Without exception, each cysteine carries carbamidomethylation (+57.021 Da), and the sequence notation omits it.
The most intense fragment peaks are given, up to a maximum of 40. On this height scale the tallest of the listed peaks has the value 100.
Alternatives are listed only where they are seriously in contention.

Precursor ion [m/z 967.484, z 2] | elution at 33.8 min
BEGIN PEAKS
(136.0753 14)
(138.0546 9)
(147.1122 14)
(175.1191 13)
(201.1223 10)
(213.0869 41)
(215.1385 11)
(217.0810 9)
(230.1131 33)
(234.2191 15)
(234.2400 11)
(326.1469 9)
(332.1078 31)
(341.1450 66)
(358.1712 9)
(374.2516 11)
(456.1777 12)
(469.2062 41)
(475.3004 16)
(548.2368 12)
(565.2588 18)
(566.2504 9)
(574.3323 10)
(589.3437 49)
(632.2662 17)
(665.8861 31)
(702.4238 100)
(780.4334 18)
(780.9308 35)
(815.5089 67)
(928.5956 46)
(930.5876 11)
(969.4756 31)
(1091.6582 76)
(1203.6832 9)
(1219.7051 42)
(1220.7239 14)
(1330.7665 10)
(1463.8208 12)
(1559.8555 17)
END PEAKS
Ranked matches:
  [Carbamyl]-SEDPDQQYLILNTARK - 99%
Molecular formula: C82H132N24O30
Backbone bonds with an ion: 10 of 15
From protein: Vacuolar protein sorting-associated protein 35 (VPS35, Q96QK1)
Observed mass: 1932.953 Da
Stretches of unproven order: S1-D3, P4-Q6, A14-R15
Labelled peaks: 136.0753 imm. Y, 147.1122 y(1), 213.0869 internal-DP, 341.1450 internal-PDQ, 374.2516 y(3), 469.2062 internal-PDQQ, 475.3004 y(4), 589.3437 y(5), 632.2662 internal-PDQQY, 665.8861 y(11)-NH3^2, 702.4238 y(6), 780.4334 y(13)^2, 815.5089 y(7), 928.5956 y(8), 1091.6582 y(9), 1219.7051 y(10), 1330.7665 y(11)-NH3, 1559.8555 y(13)

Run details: Source organism: Homo sapiens. Experimental condition: material: lung tissue; clinical group: lung squamous cell carcinoma tumor; method: label-free LC-MS/MS, Q Exactive, basic reversed-phase fractionation; fraction: bRPLC fraction 11. Peptides were produced with trypsin as the protease. Method used for fragmentation: HCD.